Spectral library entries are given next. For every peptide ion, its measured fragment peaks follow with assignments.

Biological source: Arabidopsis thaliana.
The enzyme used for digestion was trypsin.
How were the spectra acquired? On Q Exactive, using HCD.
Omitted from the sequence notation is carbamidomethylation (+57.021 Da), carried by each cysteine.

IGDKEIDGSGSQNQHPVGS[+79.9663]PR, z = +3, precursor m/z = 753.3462
<peaks>
175.119;9.59 <y1>
203.066;3.85
226.118;7.13
226.251;34.54
244.130;9.35 <internal DK>
272.153;4.52
272.172;100.00 <y2>
283.141;5.74
286.140;5.49 <b3>
301.152;4.93 <internal GDK>
346.660;3.88 <y6^2>
385.256;3.84
398.214;4.80 <y4-H3PO4>
414.235;8.95 <b4>
415.189;4.21 <y7^2>
496.193;3.68 <y4>
525.270;7.47 <b5-H2O>
543.278;22.29 <b5>
594.336;29.84 <y6-H3PO4>
656.363;12.66 <b6>
658.635;7.85
682.993;5.16
683.326;7.24
687.660;5.88
692.312;28.94 <y6>
695.337;13.06 <y14-H3PO4^2>
696.644;6.42 <y19^3>
698.989;4.82
709.002;3.97
714.681;9.48
715.335;8.83 <b14^2>
715.987;7.53
720.322;34.13
720.548;4.77
720.690;82.00 <prec-H3PO4^3>
726.693;4.01
731.396;5.73 <y7-H3PO4>
734.315;3.86
734.510;13.09
734.709;24.81
734.910;7.59
744.327;21.96 <y14^2>
747.341;12.44 <prec-H2O^3>
747.676;25.86 <prec-NH3^3>
769.865;5.08
771.389;20.64 <b7>
783.862;17.55 <b15^2>
789.344;3.78
801.839;20.21 <y15^2>
809.394;12.93 <y16-H3PO4^2>
829.377;4.22 <y7>
858.378;14.47 <y16^2>
873.911;11.41 <y17-H3PO4^2>
914.395;3.96 <y17-NH3^2>
922.901;4.99 <y17^2>
923.405;7.56 <y17^2 M+1>
936.432;7.34
944.944;53.96 <b19-H3PO4^2>
994.435;5.81
1118.499;6.86
1145.255;3.73
1233.522;4.04
1429.657;3.82 <b14>
1430.651;4.62 <b14 M+1>
</peaks>
Posterior probability: 99%